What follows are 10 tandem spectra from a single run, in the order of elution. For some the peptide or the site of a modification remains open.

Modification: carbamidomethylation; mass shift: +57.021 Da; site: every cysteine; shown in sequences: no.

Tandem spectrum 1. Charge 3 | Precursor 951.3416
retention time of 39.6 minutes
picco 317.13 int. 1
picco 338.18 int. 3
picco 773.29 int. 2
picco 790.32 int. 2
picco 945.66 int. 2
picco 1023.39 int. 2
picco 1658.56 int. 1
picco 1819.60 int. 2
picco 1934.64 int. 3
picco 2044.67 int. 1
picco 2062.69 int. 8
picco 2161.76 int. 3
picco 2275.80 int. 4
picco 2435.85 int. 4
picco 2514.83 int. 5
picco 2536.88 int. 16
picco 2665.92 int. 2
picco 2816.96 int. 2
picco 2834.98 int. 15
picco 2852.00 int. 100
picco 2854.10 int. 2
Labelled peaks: {"338.18": "y2", "1023.39": "y8", "1819.60": "y14", "1934.64": "y15", "2062.69": "y16", "2161.76": "y17", "2275.80": "y18", "2435.85": "y19", "2536.88": "y20", "2665.92": "y21", "790.32": "b6", "2514.83": "b20", "2044.67": "y16-H2O", "773.29": "b6-NH3", "945.66": "parent-NH3^3", "2852.00": "parent"}
First choice: WETCNVQDCSEECMHCSGEDYR
Confidence: probable, 90%

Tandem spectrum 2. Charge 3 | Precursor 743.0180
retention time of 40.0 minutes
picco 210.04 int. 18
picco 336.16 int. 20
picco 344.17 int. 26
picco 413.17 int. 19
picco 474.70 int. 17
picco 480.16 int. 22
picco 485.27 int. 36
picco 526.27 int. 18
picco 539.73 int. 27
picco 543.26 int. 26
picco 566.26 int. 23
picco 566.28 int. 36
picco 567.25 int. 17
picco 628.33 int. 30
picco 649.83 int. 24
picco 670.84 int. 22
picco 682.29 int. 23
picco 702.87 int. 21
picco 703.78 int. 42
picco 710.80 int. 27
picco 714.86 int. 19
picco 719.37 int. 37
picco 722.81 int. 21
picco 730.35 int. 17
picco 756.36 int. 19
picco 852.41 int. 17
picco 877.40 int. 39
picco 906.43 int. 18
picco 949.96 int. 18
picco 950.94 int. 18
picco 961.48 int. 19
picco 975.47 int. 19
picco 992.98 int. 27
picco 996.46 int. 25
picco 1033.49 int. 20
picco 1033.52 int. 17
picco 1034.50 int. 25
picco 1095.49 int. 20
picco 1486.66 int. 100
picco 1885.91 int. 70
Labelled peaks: {"485.27": "y5", "719.37": "y7", "1033.49": "y10", "877.40": "b8", "1095.49": "b10", "539.73": "b10-NH3^2", "710.80": "b13-NH3^2", "1034.50": "y10 M+1"}
First choice: DQVNSHPVM[+15.9949]AVQDAYAGPSPK
Confidence: probable, 90%

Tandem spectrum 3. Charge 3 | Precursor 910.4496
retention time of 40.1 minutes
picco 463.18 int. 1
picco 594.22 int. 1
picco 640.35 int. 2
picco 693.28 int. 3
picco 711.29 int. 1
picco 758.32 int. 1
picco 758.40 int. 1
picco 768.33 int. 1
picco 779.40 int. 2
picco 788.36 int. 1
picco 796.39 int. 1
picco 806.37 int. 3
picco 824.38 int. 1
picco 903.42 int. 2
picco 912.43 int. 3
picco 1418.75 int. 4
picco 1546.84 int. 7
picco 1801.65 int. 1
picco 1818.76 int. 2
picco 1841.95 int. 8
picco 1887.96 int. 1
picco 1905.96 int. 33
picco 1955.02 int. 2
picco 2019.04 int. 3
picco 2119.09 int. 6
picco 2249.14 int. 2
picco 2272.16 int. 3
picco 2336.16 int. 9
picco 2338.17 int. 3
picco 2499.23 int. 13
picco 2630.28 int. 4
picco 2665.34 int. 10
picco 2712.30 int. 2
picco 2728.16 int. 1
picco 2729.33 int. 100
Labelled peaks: {"640.35": "y5", "1418.75": "y12", "1546.84": "y13", "1905.96": "y16", "2019.04": "y17", "2249.14": "y19", "2336.16": "y20", "779.40": "y20^3", "2499.23": "y21", "2630.28": "y22", "711.29": "b6", "824.38": "b7", "1841.95": "y16-CH4SO", "1887.96": "y16-H2O", "2272.16": "y20-CH4SO", "693.28": "b6-H2O", "806.37": "b7-H2O", "903.42": "b8-H2O", "796.39": "a7", "2729.33": "parent"}
First choice: VMYSETIPM[+15.9949]DKPIEARPDSHIQR
Confidence: probable, 90%

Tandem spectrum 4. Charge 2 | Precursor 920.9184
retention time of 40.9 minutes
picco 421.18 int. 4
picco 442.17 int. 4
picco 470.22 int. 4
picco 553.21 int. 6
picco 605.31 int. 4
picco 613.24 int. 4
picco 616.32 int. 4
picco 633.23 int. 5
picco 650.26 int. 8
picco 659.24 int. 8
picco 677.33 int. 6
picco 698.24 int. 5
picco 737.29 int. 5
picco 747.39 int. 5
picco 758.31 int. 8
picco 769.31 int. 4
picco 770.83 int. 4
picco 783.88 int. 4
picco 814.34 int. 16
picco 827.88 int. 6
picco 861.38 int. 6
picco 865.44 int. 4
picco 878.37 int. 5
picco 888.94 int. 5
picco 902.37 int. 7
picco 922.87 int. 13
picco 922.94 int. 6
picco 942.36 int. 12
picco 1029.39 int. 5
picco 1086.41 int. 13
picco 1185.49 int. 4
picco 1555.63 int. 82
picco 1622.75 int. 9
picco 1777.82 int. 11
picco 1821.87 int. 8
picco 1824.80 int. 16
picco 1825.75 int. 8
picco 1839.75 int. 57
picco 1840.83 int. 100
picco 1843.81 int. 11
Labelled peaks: {"878.37": "y8", "1622.75": "y15", "650.26": "b6", "737.29": "b7", "633.23": "b6-NH3", "1840.83": "parent"}
First choice: AM[+15.9949]GPNYSIIM[+15.9949]DNGAAQR
Confidence: probable, 90%

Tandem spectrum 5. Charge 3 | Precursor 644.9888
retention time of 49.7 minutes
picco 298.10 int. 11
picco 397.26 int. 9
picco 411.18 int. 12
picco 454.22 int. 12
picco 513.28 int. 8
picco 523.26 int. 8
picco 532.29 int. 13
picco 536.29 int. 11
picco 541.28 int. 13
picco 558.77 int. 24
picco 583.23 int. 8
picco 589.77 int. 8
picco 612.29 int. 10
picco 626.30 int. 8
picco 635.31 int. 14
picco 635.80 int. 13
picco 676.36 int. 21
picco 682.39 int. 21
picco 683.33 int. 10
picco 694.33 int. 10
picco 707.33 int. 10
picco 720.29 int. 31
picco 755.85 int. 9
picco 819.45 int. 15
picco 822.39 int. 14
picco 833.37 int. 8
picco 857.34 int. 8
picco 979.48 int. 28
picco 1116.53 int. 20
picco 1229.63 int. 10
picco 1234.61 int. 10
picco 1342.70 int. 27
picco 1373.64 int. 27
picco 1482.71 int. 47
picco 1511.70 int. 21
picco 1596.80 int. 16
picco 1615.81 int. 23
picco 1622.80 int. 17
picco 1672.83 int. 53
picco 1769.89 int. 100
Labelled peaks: {"397.26": "y3", "682.39": "y6", "819.45": "y7", "979.48": "y8", "1116.53": "y9", "558.77": "y9^2", "1229.63": "y10", "1342.70": "y11", "1615.81": "y13", "1672.83": "y14", "1769.89": "y15", "626.30": "b10^2", "298.10": "HC internal", "411.18": "LHC internal", "541.28": "PGSWL internal"}
First choice: YPGSWLLHCHVADHIK
Confidence: secure, 99%

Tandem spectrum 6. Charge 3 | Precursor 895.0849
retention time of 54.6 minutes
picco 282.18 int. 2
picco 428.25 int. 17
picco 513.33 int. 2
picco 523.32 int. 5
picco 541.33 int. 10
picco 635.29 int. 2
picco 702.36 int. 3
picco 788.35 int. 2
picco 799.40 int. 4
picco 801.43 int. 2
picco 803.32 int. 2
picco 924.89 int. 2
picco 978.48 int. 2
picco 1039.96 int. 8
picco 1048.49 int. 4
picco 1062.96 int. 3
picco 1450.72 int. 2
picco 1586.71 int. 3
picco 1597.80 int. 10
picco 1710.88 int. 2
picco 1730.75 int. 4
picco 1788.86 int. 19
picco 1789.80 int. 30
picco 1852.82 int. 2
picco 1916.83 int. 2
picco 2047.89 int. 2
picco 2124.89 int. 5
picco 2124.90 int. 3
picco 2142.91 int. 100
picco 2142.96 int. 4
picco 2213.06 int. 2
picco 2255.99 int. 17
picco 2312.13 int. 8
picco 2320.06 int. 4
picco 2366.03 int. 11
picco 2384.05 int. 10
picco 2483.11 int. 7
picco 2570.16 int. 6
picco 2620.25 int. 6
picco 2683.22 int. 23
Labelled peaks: {"702.36": "y6", "801.43": "y7", "1048.49": "y9", "1730.75": "y14", "2142.91": "y18", "2255.99": "y19", "2384.05": "y20", "2483.11": "y21", "2570.16": "y22", "428.25": "b4", "541.33": "b5", "1852.82": "y16-CH4SO", "2124.90": "y18-H2O", "1062.96": "y18-H2O^2", "2320.06": "y20-CH4SO", "2366.03": "y20-H2O", "282.18": "b3-H2O", "523.32": "b5-H2O", "513.33": "a5"}
First choice: ISVQIPEADKDM[+15.9949]YECSVSHAM[+15.9949]LK
Confidence: probable, 90%

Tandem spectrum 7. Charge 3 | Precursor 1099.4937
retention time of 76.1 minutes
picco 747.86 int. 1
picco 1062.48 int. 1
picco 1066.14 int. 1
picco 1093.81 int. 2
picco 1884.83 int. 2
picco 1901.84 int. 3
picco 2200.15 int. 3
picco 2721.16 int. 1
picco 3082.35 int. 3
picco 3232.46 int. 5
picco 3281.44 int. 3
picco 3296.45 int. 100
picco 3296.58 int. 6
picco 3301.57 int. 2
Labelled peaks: {"3082.35": "y26", "1884.83": "b16", "2721.16": "y23-NH3", "1093.81": "parent-NH3^3", "3296.45": "parent"}
First choice: DVMNVFPHISHTVMM[+15.9949]EPDSM[+15.9949]GQFEVVCK
Confidence: outside chance, 25%
Alternative assignments: DVMNVFPHISHTVM[+15.9949]MEPDSM[+15.9949]GQFEVVCK [outside chance, 15%]; DVM[+15.9949]NVFPHISHTVMMEPDSM[+15.9949]GQFEVVCK [outside chance, 10%]
Localization is not certain.

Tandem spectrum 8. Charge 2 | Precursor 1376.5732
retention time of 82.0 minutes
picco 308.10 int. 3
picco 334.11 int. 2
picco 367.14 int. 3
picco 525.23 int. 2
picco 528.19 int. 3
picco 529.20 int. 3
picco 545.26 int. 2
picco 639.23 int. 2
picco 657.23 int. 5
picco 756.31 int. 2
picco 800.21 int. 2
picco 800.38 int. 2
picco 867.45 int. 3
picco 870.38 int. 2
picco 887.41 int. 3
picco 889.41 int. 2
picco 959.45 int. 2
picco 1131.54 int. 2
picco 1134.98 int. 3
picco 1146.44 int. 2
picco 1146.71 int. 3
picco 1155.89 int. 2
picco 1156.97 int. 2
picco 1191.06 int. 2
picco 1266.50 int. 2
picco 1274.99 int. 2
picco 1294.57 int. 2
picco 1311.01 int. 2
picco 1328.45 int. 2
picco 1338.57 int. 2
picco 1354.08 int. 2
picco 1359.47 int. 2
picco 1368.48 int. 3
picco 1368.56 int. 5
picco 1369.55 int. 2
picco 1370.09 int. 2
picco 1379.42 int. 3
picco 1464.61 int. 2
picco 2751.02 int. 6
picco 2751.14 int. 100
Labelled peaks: {"800.38": "y6", "545.26": "b5", "887.41": "b8", "1464.61": "b13", "1146.44": "y19-NH3^2", "756.31": "b7-H2O", "870.38": "b8-NH3"}
First choice: ENTVTNDLPM[+15.9949]EGFEDEDYIDFDK
Confidence: uncertain, 60%

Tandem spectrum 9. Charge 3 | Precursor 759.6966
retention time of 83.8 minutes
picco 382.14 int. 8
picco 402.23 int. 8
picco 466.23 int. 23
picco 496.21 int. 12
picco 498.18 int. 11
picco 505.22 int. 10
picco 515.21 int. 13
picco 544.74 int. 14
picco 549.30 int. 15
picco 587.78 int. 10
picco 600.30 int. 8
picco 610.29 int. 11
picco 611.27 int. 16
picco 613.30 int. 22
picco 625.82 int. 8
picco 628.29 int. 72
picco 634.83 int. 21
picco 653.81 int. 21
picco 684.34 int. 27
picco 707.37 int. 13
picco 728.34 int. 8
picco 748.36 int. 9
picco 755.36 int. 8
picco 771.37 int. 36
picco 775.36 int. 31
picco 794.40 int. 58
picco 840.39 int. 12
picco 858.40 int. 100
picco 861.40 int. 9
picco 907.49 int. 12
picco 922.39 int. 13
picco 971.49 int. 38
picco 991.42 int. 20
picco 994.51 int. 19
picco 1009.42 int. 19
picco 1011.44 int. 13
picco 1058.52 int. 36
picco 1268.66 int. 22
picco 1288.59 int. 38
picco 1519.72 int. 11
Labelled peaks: {"1268.66": "y12", "634.83": "y12^2", "922.39": "b8", "1009.42": "b9", "505.22": "b9^2", "991.42": "b9-H2O", "496.21": "b9-H2O^2"}
First choice: KQAM[+15.9949]MGQMSISTIAGGKHNDR
Confidence: outside chance, 20%
Alternative assignments: KQAMMGQM[+15.9949]SISTIAGGKHNDR [outside chance, 20%]; KQAMM[+15.9949]GQMSISTIAGGKHNDR [outside chance, 20%]
Localization is not certain.

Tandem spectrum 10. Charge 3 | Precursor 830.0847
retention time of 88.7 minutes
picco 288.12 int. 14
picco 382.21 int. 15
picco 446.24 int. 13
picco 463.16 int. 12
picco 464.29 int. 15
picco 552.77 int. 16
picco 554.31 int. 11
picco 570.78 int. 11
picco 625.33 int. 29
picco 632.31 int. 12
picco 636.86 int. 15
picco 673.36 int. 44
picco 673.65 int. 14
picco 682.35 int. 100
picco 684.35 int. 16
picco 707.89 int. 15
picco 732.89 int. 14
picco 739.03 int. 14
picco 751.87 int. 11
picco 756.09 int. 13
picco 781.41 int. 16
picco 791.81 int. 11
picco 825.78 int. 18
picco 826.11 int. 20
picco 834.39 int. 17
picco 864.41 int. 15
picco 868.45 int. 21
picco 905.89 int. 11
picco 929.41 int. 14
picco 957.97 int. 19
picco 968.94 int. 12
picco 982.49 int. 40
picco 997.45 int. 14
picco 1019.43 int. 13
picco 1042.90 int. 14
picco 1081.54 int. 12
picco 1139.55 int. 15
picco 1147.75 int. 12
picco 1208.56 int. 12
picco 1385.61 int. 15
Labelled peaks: {"625.33": "y5", "682.35": "y6", "781.41": "y7", "868.45": "y8", "982.49": "y9", "1081.54": "y10", "957.97": "y19^2", "673.36": "b6", "382.21": "y7-H2O^2", "684.35": "y13-NH3^2", "864.41": "y17-NH3^2"}
First choice: LSMIEVATDGSVFGVNSVGSVYTR
Confidence: probable, 90%

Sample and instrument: Digest: trypsin. Instrument of acquisition: timsTOF Pro.